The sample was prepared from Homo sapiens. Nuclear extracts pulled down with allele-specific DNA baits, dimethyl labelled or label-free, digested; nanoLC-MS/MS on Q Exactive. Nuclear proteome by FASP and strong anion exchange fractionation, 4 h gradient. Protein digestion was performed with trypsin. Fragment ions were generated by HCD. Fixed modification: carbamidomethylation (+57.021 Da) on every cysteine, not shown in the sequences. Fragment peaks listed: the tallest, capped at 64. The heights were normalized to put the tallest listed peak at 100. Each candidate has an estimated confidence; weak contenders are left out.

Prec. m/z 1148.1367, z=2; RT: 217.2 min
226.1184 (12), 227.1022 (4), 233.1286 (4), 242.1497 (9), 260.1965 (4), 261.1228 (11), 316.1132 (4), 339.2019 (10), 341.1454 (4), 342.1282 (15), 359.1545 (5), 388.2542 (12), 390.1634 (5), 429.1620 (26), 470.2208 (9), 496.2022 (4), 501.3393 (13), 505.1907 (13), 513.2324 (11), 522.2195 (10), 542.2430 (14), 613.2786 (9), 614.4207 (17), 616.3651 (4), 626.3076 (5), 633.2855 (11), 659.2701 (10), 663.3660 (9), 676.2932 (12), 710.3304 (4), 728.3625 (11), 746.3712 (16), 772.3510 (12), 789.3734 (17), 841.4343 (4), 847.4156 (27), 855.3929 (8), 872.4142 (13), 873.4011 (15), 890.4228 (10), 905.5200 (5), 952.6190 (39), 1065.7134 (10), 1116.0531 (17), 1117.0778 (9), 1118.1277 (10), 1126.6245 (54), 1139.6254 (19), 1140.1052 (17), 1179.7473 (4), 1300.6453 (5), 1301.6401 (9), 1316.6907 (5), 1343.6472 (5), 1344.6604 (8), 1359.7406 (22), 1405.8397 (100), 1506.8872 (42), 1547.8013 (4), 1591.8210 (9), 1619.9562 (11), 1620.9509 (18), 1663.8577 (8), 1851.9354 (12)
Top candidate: (+43.01)-YPEDKITPENLPQILLQLK, 0.50 / YPEDK(+43.01)ITPENLPQILLQLK, 0.45
Source protein: Matrin-3 (MATR3, P43243); Position in protein: 128-146
Fragment assignments under the best match: y12 = 1405.8397 | y13 = 1506.8872 | y8 = 952.6190 | precursor-NH3^2 = 1139.6254 | y14 M+1 = 1620.9509 | b6 = 789.3734 | y5 = 614.4207 | b7-NH3 = 873.4011 | PED internal = 342.1282 | b7-H2O = 872.4142 | y4 = 501.3393 | b5 = 676.2932 | y3 = 388.2542 | PQ internal = 226.1184 | b6-NH3 = 772.3510 | y14 = 1619.9562 | b7 = 890.4228 | LPQ internal = 339.2019 | b5-NH3 = 659.2701 | y9 = 1065.7134 | QI internal = 242.1497 | PEDK internal = 470.2208 | b11 M+1 = 1344.6604 | b11 = 1343.6472 | y2 = 260.1965 | PE internal = 227.1022 | b14^2 = 841.4343 | PEN internal = 341.1454 | y10 = 1179.7473